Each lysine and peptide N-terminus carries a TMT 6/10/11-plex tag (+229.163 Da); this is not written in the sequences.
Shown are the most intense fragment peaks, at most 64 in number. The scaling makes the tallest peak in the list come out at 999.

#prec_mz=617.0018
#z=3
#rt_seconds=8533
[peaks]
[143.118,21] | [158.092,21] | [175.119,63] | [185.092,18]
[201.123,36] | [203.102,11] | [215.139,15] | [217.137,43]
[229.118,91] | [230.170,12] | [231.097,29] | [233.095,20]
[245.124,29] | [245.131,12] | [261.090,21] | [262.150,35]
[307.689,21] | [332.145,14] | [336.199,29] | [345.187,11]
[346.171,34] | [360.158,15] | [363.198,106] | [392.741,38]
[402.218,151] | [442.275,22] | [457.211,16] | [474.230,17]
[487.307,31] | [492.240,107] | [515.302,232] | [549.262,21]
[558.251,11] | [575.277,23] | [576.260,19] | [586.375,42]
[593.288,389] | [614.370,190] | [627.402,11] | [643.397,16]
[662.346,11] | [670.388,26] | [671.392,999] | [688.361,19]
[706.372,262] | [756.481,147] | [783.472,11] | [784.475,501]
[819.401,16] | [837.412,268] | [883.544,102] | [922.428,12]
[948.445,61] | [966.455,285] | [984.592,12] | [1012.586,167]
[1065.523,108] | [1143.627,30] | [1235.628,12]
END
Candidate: GDLVGIVEMITETSR
Confidence: 0.99
Competing matches: none
Mods: only the fixed ones
Chemical formula: C76[13C]4H138N19[15N]O27S
Calculated mass: 1847.9866 Da
Error: -1.6 ppm
Matched intensity: 95%
Residues the ladder does not order: G1-D2
Fragment annotation:
671.392 → b5
784.475 → b6
593.288 → y5
966.455 → y8
837.412 → y7
706.372 → y6
515.302 → b3
614.370 → b4
1012.586 → b8
402.218 → b2
756.481 → a6
1065.523 → y9
492.240 → y4
363.198 → y3
883.544 → b7
229.118 → int(DL)
175.119 → y1
948.445 → y8-H2O
217.137 → int(MI-CO)
586.375 → a4
201.123 → int(DL-CO)
262.150 → y2
346.171 → y3-NH3
487.307 → a3
1143.627 → b9
231.097 → int(TE)
245.124 → y2-NH3
575.277 → y5-H2O
261.090 → int(EM)
158.092 → y1-NH3
233.095 → int(EM-CO)
576.260 → y5-NH3
688.361 → y6-H2O
474.230 → y4-H2O
643.397 → a5
819.401 → y7-H2O
215.139 → int(IT)
360.158 → int(VEM)
332.145 → int(TET)
1235.628 → y11
984.592 → a8
230.170 → whole tag
245.131 → int(MI)
203.102 → int(TE-CO)
345.187 → y3-H2O

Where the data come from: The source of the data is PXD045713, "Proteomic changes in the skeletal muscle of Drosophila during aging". The specimen is from Drosophila melanogaster. Experimental condition: run type: fraction series; strain: w1118; material: thorax (skeletal muscle), male; mixed conditions: age 1 week and 8 weeks; fraction: 1. The protease here was trypsin. The mass spectrometer used was Orbitrap Fusion, with HCD as the fragmentation method.